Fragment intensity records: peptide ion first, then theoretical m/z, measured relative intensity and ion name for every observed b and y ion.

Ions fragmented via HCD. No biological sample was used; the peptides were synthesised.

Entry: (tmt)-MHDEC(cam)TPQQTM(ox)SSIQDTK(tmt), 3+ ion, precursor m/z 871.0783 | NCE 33
x:1383.699 h:0.050 id:y(10)
x:1356.587 h:0.090 id:b(9)
x:1255.640 h:0.090 id:y(9)
x:1228.529 h:0.260 id:b(8)
x:1154.592 h:0.160 id:y(8)
x:1007.557 h:0.410 id:y(7)
x:1003.417 h:0.860 id:b(6)
x:920.525 h:0.390 id:y(6)
x:902.370 h:0.280 id:b(5)
x:833.493 h:0.450 id:y(5)
x:804.909 h:0.260 id:y(12)^2+
x:802.839 h:0.090 id:b(11)^2+
x:742.339 h:0.230 id:b(4)
x:729.321 h:0.230 id:b(10)^2+
x:720.409 h:1.000 id:y(4)
x:678.797 h:0.270 id:b(9)^2+
x:614.768 h:0.260 id:b(8)^2+
x:613.297 h:0.250 id:b(3)
x:592.350 h:0.580 id:y(3)
x:502.212 h:0.150 id:b(6)^2+
x:498.270 h:0.100 id:b(2)
x:477.323 h:0.730 id:y(2)
x:451.689 h:0.140 id:b(5)^2+
x:376.276 h:0.260 id:y(1)
x:371.673 h:0.080 id:b(4)^2+
x:361.211 h:0.070 id:b(1)

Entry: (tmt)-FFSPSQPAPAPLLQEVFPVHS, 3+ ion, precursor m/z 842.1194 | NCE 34
x:1601.869 h:0.050 id:y(15)
x:1433.779 h:0.410 id:y(13)
x:1265.689 h:0.260 id:y(11)
x:1259.662 h:0.130 id:b(10)
x:1091.572 h:0.350 id:b(8)
x:1055.552 h:0.090 id:y(9)
x:942.468 h:0.100 id:y(8)
x:923.482 h:1.000 id:b(6)
x:814.409 h:0.090 id:y(7)
x:801.438 h:0.040 id:y(15)^2+
x:795.424 h:0.180 id:b(5)
x:717.393 h:0.060 id:y(13)^2+
x:685.367 h:0.030 id:y(6)
x:633.348 h:0.220 id:y(11)^2+
x:611.339 h:0.670 id:b(3)
x:586.298 h:0.200 id:y(5)
x:524.307 h:0.190 id:b(2)
x:439.230 h:0.360 id:y(4)
x:377.239 h:0.040 id:b(1)
x:243.109 h:0.230 id:y(2)

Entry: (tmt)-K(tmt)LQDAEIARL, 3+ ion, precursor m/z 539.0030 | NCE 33
x:1028.573 h:0.040 id:y(9)
x:915.489 h:0.060 id:y(8)
x:787.431 h:0.080 id:y(7)
x:700.512 h:0.010 id:b(2)
x:672.404 h:0.400 id:y(6)
x:664.403 h:0.230 id:b(8)^2+
x:628.884 h:0.310 id:b(7)^2+
x:601.367 h:0.050 id:y(5)
x:587.428 h:0.020 id:b(1)
x:572.342 h:0.750 id:b(6)^2+
x:507.821 h:0.130 id:b(5)^2+
x:472.302 h:1.000 id:b(4)^2+
x:414.789 h:0.200 id:b(3)^2+
x:359.240 h:0.040 id:y(3)
x:350.760 h:0.130 id:b(2)^2+
x:294.218 h:0.120 id:b(1)^2+
x:288.203 h:0.020 id:y(2)
x:132.102 h:0.040 id:y(1)

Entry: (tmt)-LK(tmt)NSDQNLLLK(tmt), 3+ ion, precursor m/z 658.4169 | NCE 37
x:1258.716 h:0.060 id:b(7)
x:1072.656 h:0.040 id:y(7)
x:1016.614 h:0.070 id:b(5)
x:957.629 h:0.150 id:y(6)
x:829.571 h:0.090 id:y(5)
x:815.998 h:0.060 id:y(10)^2+
x:799.488 h:0.110 id:b(10)^2+
x:742.945 h:0.240 id:b(9)^2+
x:715.528 h:0.120 id:y(4)
x:686.403 h:0.460 id:b(8)^2+
x:629.861 h:0.890 id:b(7)^2+
x:602.444 h:0.400 id:y(3)
x:572.840 h:0.230 id:b(6)^2+
x:508.811 h:1.000 id:b(5)^2+
x:489.360 h:0.490 id:y(2)
x:451.297 h:0.030 id:b(4)^2+
x:407.781 h:0.050 id:b(3)^2+
x:376.276 h:0.410 id:y(1)
x:350.760 h:0.030 id:b(2)^2+
x:343.254 h:0.060 id:b(1)

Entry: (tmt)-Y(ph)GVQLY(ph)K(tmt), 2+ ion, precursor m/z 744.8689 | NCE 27
x:1113.462 h:0.300 id:b(6)
x:1016.538 h:0.350 id:y(6)
x:959.516 h:0.110 id:y(5)
x:870.432 h:0.330 id:b(5)
x:860.448 h:0.140 id:y(4)
x:757.348 h:0.530 id:b(4)
x:732.389 h:0.440 id:y(3)
x:629.290 h:0.730 id:b(3)
x:619.305 h:0.470 id:y(2)
x:530.221 h:0.130 id:b(2)
x:473.200 h:0.420 id:b(1)
x:376.276 h:1.000 id:y(1)

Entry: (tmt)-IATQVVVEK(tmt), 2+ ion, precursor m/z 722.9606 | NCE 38
x:1102.667 h:0.350 id:y(8)
x:1069.646 h:0.140 id:b(8)
x:1031.630 h:0.230 id:y(7)
x:940.603 h:0.230 id:b(7)
x:930.582 h:0.160 id:y(6)
x:841.534 h:0.510 id:b(6)
x:802.524 h:0.320 id:y(5)
x:742.466 h:0.720 id:b(5)
x:703.455 h:0.630 id:y(4)
x:643.398 h:0.810 id:b(4)
x:604.387 h:0.710 id:y(3)
x:515.339 h:0.420 id:b(3)
x:505.318 h:0.660 id:y(2)
x:414.291 h:0.750 id:b(2)
x:376.276 h:0.840 id:y(1)
x:343.254 h:1.000 id:b(1)

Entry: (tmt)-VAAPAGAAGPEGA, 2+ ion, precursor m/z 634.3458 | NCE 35
x:895.520 h:0.670 id:b(9)
x:838.498 h:0.590 id:b(8)
x:767.461 h:0.710 id:b(7)
x:696.424 h:0.520 id:b(6)
x:639.403 h:0.170 id:b(5)
x:568.366 h:0.040 id:b(4)
x:501.230 h:0.040 id:y(6)
x:471.313 h:1.000 id:b(3)
x:430.193 h:0.220 id:y(5)
x:400.276 h:0.330 id:b(2)
x:373.172 h:0.500 id:y(4)
x:329.239 h:0.190 id:b(1)
x:276.119 h:0.060 id:y(3)
x:147.076 h:0.020 id:y(2)

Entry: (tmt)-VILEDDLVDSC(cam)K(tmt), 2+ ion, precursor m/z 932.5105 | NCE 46
x:1027.587 h:0.020 id:b(7)
x:950.518 h:0.020 id:y(6)
x:914.503 h:0.210 id:b(6)
x:837.434 h:0.020 id:y(5)
x:799.476 h:0.080 id:b(5)
x:738.365 h:0.070 id:y(4)
x:684.449 h:0.060 id:b(4)
x:623.338 h:0.210 id:y(3)
x:555.407 h:0.140 id:b(3)
x:536.306 h:0.090 id:y(2)
x:442.323 h:0.460 id:b(2)
x:376.276 h:0.150 id:y(1)
x:329.239 h:1.000 id:b(1)